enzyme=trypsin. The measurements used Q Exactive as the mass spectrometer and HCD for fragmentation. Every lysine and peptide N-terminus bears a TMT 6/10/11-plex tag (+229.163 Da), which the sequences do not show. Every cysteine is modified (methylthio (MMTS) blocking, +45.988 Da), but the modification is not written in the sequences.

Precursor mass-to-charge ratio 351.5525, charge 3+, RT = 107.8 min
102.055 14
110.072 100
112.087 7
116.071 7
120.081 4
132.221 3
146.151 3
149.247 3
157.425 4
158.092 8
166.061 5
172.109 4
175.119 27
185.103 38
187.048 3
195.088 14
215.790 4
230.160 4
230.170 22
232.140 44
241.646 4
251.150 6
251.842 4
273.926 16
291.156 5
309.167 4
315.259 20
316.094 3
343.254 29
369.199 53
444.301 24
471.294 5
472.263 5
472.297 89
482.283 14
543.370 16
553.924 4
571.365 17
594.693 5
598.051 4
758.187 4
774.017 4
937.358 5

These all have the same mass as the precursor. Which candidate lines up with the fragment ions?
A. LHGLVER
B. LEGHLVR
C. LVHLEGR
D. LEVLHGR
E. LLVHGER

Best fit: D
Matched ions (b and y): 2 for A, 3 for B, 3 for C, 9 for D and 2 for E.

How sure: secure
Matched peaks:
ion	m/z
immonium E	102.055
immonium H	110.072
immonium R-NH3	112.087
y1-NH3	158.092
y1	175.119
y3(2+)	185.103
internal HG	195.088
whole tag	230.170
y2	232.140
y4(2+)	241.646
internal LH	251.150
a1	315.259
b1	343.254
y3	369.199
a2	444.301
b2	472.297
y4	482.283
a3	543.370
b3	571.365